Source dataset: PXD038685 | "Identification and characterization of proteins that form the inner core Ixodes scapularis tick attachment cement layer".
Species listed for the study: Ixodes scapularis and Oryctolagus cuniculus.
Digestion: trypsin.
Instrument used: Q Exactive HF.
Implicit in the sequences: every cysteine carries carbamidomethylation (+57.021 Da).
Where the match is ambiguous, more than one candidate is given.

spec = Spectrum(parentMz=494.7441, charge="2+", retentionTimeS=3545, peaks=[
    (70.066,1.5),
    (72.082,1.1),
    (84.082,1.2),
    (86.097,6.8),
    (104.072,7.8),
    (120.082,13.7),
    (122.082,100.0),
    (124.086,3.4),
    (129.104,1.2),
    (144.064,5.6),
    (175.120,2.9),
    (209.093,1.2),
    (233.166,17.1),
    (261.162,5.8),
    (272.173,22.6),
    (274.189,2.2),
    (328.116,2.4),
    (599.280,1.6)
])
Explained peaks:
  70.066 immonium P
  86.097 immonium L/I
  120.082 immonium F
  175.120 y1
  233.166 a2
  261.162 b2
  272.173 y2
  328.116 int(PDD)
  599.280 y5
Possible peptides:
* FLEPDDPR (prob. 99%)
PTMs: none
Calculated mass: 987.4662 Da
Matched intensity: 38%
Bond coverage: 4 of 7
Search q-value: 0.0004
Observed mass: 987.474 Da